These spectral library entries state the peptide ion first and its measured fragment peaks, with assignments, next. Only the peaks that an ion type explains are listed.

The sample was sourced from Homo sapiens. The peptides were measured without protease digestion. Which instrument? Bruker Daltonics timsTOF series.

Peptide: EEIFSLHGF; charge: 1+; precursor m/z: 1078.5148
m=360.165 h=61 = y(3)
m=372.178 h=18 = b(3)
m=473.238 h=8 = y(4)
m=560.277 h=27 = y(5)
m=588.259 h=32 = b(5)-18
m=606.264 h=24 = b(5)
m=691.358 h=7 = a(6)
m=701.347 h=38 = b(6)-18
m=707.352 h=16 = y(6)
m=719.350 h=14 = b(6)
m=820.430 h=20 = y(7)
m=828.417 h=62 = a(7)
m=838.403 h=25 = b(7)-18
m=856.414 h=100 = b(7)
m=895.413 h=15 = b(8)-18
m=913.443 h=26 = b(8)
m=1060.508 h=68 = precursor-18
Estimated confidence: confident